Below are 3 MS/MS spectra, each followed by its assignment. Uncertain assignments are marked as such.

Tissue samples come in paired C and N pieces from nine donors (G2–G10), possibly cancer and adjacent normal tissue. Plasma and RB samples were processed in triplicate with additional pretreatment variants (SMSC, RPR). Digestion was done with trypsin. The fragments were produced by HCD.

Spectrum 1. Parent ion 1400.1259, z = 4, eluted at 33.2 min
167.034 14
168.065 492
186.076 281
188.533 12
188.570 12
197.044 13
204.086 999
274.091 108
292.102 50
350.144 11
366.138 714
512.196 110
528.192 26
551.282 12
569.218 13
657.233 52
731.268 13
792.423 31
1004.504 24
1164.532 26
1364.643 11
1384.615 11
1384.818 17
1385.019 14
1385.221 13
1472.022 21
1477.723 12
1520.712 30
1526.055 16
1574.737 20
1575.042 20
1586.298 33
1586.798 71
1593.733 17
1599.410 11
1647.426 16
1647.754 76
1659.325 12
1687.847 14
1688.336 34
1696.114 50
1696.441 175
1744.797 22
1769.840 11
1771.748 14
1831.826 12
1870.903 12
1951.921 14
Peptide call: FLKPYTLEEQKN(HexNAc6Hex6Fuc1NeuAc1)LTVC(cam)PDGALFEQK at M+1 90%
Molecular formula: C236H375N39O113S
Monoisotopic mass: 5595.4517 Da
Matched intensity: 83%
Backbone bonds with an ion: 6 of 24
Neutral mass: 5596.474 Da (M+1 peak)
Identified fragments: 204.086 -> HexNAc, 366.138 -> HexHexNAc, 168.065 -> HexNAc-2H2O, 186.076 -> HexNAc-H2O, 512.196 -> HexHexNAcFuc, 274.091 -> NeuAc-H2O, 1586.798 -> Y1^2+ isotope, 657.233 -> HexHexNAcNeuAc, 292.102 -> NeuAc, 1688.336 -> Y2^2+ isotope, 1586.298 -> Y1^2+, 792.423 -> y7, 528.192 -> Hex2HexNAc, 1164.532 -> y10, 1004.504 -> y9, 1574.737 -> y14-NH3, 1687.847 -> Y2^2+, 551.282 -> y4, 1659.325 -> Y1+Fuc^2+, 1477.723 -> y13, 1364.643 -> y12

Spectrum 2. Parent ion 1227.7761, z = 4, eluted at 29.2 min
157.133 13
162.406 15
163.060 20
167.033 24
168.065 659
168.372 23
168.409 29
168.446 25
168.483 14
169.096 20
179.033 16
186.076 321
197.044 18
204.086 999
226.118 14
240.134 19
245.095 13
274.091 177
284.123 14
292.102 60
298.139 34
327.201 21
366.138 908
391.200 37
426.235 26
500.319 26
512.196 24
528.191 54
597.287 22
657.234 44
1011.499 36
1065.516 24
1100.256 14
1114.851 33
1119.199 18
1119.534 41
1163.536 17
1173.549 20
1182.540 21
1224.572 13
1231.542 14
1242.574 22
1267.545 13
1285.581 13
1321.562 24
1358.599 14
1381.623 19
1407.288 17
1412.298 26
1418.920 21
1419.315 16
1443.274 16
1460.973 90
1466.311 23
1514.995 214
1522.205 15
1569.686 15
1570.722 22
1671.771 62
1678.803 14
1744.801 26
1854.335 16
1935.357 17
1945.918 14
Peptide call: no reliable match
Neutral mass: 4907.075 Da

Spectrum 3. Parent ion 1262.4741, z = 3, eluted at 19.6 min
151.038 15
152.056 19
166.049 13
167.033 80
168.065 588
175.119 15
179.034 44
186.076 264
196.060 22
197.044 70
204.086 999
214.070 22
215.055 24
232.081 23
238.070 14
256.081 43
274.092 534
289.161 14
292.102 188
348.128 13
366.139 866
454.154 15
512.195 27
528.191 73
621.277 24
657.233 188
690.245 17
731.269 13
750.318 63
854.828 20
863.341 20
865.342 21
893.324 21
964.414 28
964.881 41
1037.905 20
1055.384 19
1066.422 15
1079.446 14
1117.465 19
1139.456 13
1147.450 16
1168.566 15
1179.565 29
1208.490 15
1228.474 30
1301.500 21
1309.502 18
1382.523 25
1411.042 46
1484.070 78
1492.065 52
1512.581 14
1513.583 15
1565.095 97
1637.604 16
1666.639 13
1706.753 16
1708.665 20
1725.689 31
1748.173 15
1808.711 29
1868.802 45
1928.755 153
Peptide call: VN(HexNAc4Hex5Fuc1NeuAc1)GSC(cam)EDVDEC(cam)ATGGR 90%
Molecular formula: C143H233N27O87S2
Monoisotopic mass: 3784.4080 Da
Matched intensity: 80%
Backbone bonds with an ion: 8 of 15
Neutral mass: 3784.400 Da
Identified fragments: 204.086 -> HexNAc, 366.139 -> HexHexNAc, 168.065 -> HexNAc-2H2O, 274.092 -> NeuAc-H2O, 186.076 -> HexNAc-H2O, 292.102 -> NeuAc, 657.233 -> HexHexNAcNeuAc, 1928.755 -> Y1, 528.191 -> Hex2HexNAc, 750.318 -> y7, 964.881 -> Y1^2+, 1725.689 -> Y0, 1228.474 -> Y4^2+, 964.414 -> y9, 512.195 -> HexHexNAcFuc, 621.277 -> y6, 865.342 -> y8, 863.341 -> Y0^2+, 1037.905 -> Y1+Fuc^2+, 1309.502 -> Y5^2+, 1147.450 -> Y3^2+, 175.119 -> y1, 1066.422 -> Y2^2+, 1208.490 -> y11, 289.161 -> y3, 1079.446 -> y10, 1139.456 -> Y2+Fuc^2+